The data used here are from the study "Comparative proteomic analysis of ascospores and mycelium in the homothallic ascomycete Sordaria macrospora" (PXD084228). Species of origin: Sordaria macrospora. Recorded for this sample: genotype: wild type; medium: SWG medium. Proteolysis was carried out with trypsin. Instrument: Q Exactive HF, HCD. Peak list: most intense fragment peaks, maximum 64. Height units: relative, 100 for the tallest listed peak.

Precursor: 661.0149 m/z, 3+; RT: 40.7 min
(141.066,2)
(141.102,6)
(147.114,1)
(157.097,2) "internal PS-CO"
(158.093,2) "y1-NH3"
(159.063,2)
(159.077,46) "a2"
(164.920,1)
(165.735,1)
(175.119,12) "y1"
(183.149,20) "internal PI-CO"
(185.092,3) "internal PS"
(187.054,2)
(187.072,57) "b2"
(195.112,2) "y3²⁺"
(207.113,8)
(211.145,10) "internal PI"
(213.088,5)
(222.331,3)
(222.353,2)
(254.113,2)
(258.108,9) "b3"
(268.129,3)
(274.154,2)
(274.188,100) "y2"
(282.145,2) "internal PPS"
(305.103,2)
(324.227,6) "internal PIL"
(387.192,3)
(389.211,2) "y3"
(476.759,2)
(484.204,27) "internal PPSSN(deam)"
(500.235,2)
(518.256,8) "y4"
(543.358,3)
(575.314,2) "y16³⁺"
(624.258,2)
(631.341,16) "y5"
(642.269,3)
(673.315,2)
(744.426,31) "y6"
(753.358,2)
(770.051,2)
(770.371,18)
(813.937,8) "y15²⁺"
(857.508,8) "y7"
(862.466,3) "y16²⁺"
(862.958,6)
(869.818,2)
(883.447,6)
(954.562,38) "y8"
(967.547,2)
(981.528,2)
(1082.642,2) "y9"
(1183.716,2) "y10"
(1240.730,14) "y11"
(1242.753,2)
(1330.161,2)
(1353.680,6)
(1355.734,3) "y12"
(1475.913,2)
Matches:
  DAAPPSSN(deam)GTKPILIEDVR - 0.95
Mods: deamidation on N8; Molecular formula: C85H141N23O31; Calculated monoisotopic mass: 1980.0164 Da; Mass error: +3.3 ppm; Share of listed intensity explained: 79%; Bonds covered: 15 of 18; Stretches of unproven order: D1-A2, P5-S7